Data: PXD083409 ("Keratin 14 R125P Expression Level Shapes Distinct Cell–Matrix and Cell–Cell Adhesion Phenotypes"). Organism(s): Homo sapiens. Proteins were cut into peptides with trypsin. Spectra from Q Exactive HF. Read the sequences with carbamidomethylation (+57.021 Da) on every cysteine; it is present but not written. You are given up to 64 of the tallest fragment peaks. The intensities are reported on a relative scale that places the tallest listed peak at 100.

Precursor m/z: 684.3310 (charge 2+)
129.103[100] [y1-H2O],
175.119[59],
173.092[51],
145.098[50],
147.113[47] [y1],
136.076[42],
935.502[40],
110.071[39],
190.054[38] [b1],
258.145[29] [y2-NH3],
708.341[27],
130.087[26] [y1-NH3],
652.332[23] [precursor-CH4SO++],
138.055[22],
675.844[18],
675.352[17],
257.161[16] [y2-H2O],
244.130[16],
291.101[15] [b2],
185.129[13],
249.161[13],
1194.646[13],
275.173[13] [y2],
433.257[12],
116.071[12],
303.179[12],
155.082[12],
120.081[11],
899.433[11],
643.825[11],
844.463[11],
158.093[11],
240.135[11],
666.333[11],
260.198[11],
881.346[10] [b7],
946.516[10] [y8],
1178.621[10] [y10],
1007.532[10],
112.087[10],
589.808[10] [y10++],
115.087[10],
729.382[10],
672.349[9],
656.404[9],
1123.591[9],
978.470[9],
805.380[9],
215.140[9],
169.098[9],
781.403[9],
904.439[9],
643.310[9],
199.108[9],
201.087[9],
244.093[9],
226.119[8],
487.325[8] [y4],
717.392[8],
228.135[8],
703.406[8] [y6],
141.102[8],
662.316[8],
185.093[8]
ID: (ac)-M(ox)TMDKSELVQK - very strong, 99%
Elemental formula: C56H98N14O21S2
Explained intensity: 32%
Bond coverage: 7 of 10
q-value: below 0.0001
From protein: 14-3-3 protein beta/alpha (YWHAB, P31946)
Position in protein: 1-11
Measured neutral mass: 1366.647 Da